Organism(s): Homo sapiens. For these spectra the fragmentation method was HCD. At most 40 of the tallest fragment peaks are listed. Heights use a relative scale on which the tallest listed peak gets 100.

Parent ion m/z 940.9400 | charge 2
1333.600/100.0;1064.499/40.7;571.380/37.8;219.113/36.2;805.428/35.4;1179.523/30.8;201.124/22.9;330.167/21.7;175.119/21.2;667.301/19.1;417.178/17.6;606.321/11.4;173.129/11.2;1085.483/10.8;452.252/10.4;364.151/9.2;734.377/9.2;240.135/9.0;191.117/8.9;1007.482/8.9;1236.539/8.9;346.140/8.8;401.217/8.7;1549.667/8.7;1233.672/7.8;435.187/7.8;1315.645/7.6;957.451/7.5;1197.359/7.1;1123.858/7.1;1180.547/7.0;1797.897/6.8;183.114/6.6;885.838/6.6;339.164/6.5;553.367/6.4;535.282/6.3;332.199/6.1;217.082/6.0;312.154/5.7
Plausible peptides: {"FALSEPGN[+0.9840]GSDAGAASTTAR": 0.99}
Chemical formula: C77H121N23O32
Precursor mass error: +5.7 ppm
Intensity explained: 71%
Backbone bonds with an ion: 12 of 19
Protein: Short-chain specific acyl-CoA dehydrogenase, mitochondrial (ACADS, P16219)
Species: Homo sapiens
Neutral mass: 1879.865 Da
Ion assignments:
* 1333.600 = y15
* 1064.499 = y12
* 219.113 = b2
* 805.428 = y9
* 1179.523 = y13
* 201.124 = LS internal
* 330.167 = LSE internal
* 175.119 = y1
* 667.301 = y15²⁺
* 606.321 = y6
* 173.129 = LS-CO internal
* 734.377 = y8
* 191.117 = a2
* 1007.482 = y11
* 1236.539 = y14
* 401.217 = b4-H2O
* 1549.667 = y17
* 183.114 = LS-H2O internal
* 535.282 = y5
* 332.199 = b3
* 217.082 = SE internal
* 312.154 = LSE-H2O internal